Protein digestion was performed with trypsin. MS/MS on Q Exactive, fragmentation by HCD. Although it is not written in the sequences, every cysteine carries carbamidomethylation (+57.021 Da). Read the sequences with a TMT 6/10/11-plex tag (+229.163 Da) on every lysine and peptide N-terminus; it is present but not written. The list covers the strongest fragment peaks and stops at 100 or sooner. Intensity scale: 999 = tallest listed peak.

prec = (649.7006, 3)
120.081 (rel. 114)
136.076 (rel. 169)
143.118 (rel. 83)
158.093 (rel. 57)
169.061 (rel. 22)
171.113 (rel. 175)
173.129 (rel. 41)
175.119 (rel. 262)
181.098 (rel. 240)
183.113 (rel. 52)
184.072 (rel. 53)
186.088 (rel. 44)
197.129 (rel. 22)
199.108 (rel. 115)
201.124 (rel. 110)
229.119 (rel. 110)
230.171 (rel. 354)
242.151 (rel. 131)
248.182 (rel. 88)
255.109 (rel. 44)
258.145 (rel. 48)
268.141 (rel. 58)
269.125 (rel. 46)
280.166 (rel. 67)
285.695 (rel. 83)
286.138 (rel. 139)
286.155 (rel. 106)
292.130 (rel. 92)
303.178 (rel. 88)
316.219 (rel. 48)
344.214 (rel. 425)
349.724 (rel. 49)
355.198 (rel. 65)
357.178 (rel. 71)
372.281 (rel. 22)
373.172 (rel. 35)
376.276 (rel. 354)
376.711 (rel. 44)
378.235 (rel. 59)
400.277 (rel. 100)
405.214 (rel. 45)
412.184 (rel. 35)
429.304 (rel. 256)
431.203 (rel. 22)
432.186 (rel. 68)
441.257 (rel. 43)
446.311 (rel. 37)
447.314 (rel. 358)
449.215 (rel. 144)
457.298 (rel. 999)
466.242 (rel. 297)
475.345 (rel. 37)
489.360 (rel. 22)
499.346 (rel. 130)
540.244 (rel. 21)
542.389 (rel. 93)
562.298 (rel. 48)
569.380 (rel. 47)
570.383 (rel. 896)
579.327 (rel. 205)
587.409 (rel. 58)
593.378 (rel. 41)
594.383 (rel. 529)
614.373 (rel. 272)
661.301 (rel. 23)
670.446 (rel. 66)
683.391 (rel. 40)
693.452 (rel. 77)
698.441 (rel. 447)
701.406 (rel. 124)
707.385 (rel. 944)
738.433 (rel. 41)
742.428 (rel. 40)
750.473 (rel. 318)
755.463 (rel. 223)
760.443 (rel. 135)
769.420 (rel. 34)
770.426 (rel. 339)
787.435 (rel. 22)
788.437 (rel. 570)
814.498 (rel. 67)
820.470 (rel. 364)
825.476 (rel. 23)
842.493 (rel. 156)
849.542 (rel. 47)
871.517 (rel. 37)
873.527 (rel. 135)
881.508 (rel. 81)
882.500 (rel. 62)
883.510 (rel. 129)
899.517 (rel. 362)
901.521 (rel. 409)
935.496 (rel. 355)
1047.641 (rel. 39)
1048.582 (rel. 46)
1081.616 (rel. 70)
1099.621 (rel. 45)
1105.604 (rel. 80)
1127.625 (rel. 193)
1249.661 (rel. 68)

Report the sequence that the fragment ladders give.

Neutral mass 1946.080 Da (precursor m/z 649.7006, 3+).

The y-ion series, read from the C-terminus, with a start of 19.018 (water plus a proton):
y1 175.119: +156.101 = R
y2 303.178: +128.059 = Q
y3 466.242: +163.064 = Y
y4 579.327: +113.085 = L/I
y 707.385: +128.058 = perhaps Q, or A + G (order unknown)
y 820.470: +113.085 = L/I
y 935.496: +115.026 = D
y 1048.582: +113.086 = L/I
y 1105.604: +57.022 = G
y 1249.661: +144.057 = perhaps G + S (order unknown)
Gap from the last y ion to MH+: 697.43 = a stretch of undetermined residues

b ions in order from the N-terminus, measured from a proton (1.007):
b1 344.214: +343.207 = N with the terminal +229.16
b2 457.298: +113.084 = L/I
b3 570.383: +113.085 = L/I
b4 698.441: +128.058 = Q
b5 755.463: +57.022 = G
b6 842.493: +87.030 = S
b7 899.517: +57.024 = G
b9 1127.625: +228.108 = perhaps D + L/I, or E + V, or M + P (order unknown)

So far the sequence reads NLLQGSGLDL<128.058>LYQR, with masses in place of the unread parts. I and L are not distinguished.

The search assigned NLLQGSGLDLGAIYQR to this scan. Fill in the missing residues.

128.058 Da is GA, whose residues add up to 128.059.
Calculated mass 1946.079 Da; observed 1946.080 Da.

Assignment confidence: 99%
Fragment ions: 457.30 is b2 | 707.39 is y6 | 570.38 is b3 | 698.44 is b4 | 344.21 is b1 | 820.47 is y7 | 899.52 is b7 | 935.50 is y8 | 230.17 is cleaved tag | 466.24 is y3 | 175.12 is y1 | 429.30 is a2 | 755.46 is b5 | 579.33 is y4 | 1127.63 is b9 | 171.11 is int. GL | 136.08 is Imm-Y | 842.49 is b6 | 449.22 is y3-NH3 | 286.14 is int. GLD | 242.15 is int. LQ | 229.12 is int. LD | 201.12 is int. LD-CO | 286.16 is y2-NH3 | 542.39 is a3 | 292.13 is int. YQ | 303.18 is y2 | 143.12 is int. GL-CO | 881.51 is b7-H2O | 1105.60 is y10 | 357.18 is int. DLGA | 1249.66 is y12 | 814.50 is a6 | 670.45 is a4 | 158.09 is y1-NH3 | 316.22 is a1 | 562.30 is y4-NH3 | 258.15 is int. SGL | 1048.58 is y9 | 405.21 is int. IYQ | 186.09 is int. QG | 738.43 is b5-NH3 | 871.52 is a7 | 373.17 is int. SGLD | 825.48 is b6-NH3